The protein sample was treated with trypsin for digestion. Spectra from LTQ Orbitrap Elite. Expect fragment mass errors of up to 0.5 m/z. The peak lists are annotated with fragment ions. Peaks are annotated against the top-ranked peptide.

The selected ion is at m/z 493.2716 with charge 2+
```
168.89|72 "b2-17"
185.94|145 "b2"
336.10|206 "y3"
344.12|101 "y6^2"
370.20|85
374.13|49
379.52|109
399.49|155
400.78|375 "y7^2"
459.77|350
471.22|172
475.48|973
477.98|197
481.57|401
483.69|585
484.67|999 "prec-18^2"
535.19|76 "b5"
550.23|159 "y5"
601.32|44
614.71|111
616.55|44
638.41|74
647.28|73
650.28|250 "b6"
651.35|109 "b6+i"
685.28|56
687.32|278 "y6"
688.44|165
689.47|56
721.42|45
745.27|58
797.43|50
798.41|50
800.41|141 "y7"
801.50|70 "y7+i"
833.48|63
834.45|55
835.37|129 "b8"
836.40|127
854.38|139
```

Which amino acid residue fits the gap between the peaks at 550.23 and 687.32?
The gap comes to 137.09. The residue that fits is histidine (H), residue mass 137.06.

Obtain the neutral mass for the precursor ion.
984.529 Da, calculated as (m/z − 1.00728) × 2.

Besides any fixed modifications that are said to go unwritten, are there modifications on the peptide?
Yes. Mods: a SILAC label on K9.

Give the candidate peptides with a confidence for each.
GQLHVDGQK(+4) 99%